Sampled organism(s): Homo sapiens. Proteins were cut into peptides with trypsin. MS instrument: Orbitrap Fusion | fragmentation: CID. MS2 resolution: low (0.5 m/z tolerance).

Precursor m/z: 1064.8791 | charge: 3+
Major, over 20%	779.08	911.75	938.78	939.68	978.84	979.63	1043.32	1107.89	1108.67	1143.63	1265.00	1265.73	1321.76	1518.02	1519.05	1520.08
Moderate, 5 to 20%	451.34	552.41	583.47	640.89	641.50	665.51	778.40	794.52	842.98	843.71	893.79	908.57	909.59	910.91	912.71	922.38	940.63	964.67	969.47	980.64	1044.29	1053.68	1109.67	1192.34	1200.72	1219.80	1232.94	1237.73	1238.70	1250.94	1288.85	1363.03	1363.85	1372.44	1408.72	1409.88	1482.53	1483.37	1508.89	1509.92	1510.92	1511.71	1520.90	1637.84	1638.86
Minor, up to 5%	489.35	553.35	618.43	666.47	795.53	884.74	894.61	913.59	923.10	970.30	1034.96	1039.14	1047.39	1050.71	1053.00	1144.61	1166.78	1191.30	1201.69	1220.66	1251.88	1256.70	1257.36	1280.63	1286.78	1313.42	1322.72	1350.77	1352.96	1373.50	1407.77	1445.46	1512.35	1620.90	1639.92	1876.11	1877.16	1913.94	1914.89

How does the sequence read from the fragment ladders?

Precursor at m/z 1064.8791 and 3+, hence neutral mass 3191.615 Da.

Beginning at water plus a proton (19.018), read the y ions from the C-terminus:
y1 451.34: +432.32 = K(+304.21)
y2 552.41: +101.07 = T
y3 665.51: +113.10 = L/I
y4 794.52: +129.01 = E
y5 908.57: +114.05 = N
y6 979.63: +71.06 = A
y7 1108.67: +129.04 = E
y8 1237.73: +129.06 = E
y9 1350.77: +113.04 = L/I
y10 1407.77: +57.00 = G
y11 1508.89: +101.12 = T
y12 1637.84: +128.95 = E
The whole peptide (MH+) lies 1554.78 above the last y ion, matching an unread stretch

b ladder, starting at 1.007 for a proton, read from the N-terminus:
b2 489.35: +488.34 = perhaps A + L/I, or P + S, after taking off the terminal +304.21 (order unknown)
b3 618.43: +129.08 = E
b4 1050.71: +432.28 = K(+304.21)
b6 1280.63: +229.92 = perhaps D + D, or E + T, or M + V (order unknown)

The complement of y 1637.84 lies 275.16 from b 1280.63: perhaps C(+57.02) + D, or F + Q, or M(+15.99) + Q (order unknown)

That gives <gap 488.34>EK(+304.21)<gap 229.92><gap 275.16>ETGLEEANELTK(+304.21); these steps do not settle the rest. Leu and Ile weigh the same, so both are written L.

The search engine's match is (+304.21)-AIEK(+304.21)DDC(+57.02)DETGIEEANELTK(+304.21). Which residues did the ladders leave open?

488.34 Da is (+304.21)-AI, whose residues add up to 488.328.
229.92 Da is DD, whose residues add up to 230.054.
275.16 Da is C(+57.02)D, whose residues add up to 275.058.
The whole peptide comes to 3191.633 Da, against 3191.615 measured.

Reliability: 99%
Labelled peaks: b17^2+ 1265.00 | y6 979.63 | b12^2+ 978.84 | y7 1108.67 | b14^2+ 1107.89 | b13^2+ 1043.32 | b8^2+ 778.40 | b11^2+ 922.38 | y2 552.41 | y5 908.57 | b6^2+ 640.89 | b5^2+ 583.47 | y3 665.51 | y8 1237.73 | b10^2+ 893.79 | y8 isotope 1238.70 | y1 451.34 | y6 isotope 980.64 | y7 isotope 1109.67 | y11 1508.89 | y4 794.52 | y12 isotope 1638.86 | b9^2+ 842.98 | y5 isotope 909.59 | y12 1637.84 | b6 1280.63 | y10 1407.77 | y3 isotope 666.47 | y9 1350.77 | b3 618.43 | b4 1050.71 | b2 489.35 | y4 isotope 795.53 | y2 isotope 553.35 | y18^2+ 1352.96